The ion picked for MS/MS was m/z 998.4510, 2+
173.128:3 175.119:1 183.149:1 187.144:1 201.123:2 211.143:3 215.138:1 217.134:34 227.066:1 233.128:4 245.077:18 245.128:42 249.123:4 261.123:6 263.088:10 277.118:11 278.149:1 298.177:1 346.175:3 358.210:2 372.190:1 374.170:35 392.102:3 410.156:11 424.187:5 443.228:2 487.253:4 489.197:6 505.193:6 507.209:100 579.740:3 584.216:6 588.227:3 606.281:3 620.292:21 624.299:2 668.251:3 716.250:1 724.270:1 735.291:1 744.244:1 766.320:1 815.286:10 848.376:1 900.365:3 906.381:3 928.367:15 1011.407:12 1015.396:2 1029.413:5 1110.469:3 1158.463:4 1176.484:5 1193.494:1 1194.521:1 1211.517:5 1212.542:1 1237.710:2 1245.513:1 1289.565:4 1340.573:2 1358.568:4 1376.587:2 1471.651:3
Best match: SLPYYC[Carbamidomethyl]C[Carbamidomethyl]ALTFLPFED [99%]
Modified residues: carbamidomethylation on C6 and carbamidomethylation on C7
Formula: C93H130N18O27S2
Explained intensity: 82%
Peptide ends: one end was not made by the enzyme
Annotated peaks: 173.128 (a2), 183.149 (internal-LP-CO), 187.144 (internal-LT-CO), 201.123 (b2), 211.143 (internal-LP), 215.138 (internal-LT), 217.134 (internal-PF-CO), 233.128 (internal-PY-CO), 245.077 (y2-H2O), 245.128 (internal-PF), 249.123 (internal-TF), 261.123 (internal-PY), 263.088 (y2), 277.118 (internal-FE), 298.177 (b3), 358.210 (internal-FLP), 374.170 (internal-PFE), 392.102 (internal-C[Carbamidomethyl]C[Carbamidomethyl]A), 410.156 (y3), 424.187 (internal-PYY), 443.228 (b4-H2O), 487.253 (internal-LPFE), 489.197 (y4-H2O), 505.193 (internal-C[Carbamidomethyl]C[Carbamidomethyl]AL), 507.209 (y4), 584.216 (internal-PYYC[Carbamidomethyl]), 606.281 (b5-H2O), 620.292 (y5), 624.299 (b5), 744.244 (internal-PYYC[Carbamidomethyl]C[Carbamidomethyl]), 766.320 (b6-H2O), 815.286 (internal-PYYC[Carbamidomethyl]C[Carbamidomethyl]A), 1015.396 (b8), 1110.469 (b9-H2O), 1211.517 (b10-H2O), 1212.542 (y10), 1376.587 (b11), 1471.651 (b12-H2O)

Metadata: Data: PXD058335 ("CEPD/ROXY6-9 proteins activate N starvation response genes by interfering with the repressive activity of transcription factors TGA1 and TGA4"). Sample: Arabidopsis thaliana. Enzyme used for proteolysis: trypsin. The measurements were made on Q Exactive HF. Charge deconvolution was applied to those fragments whose charge was readable.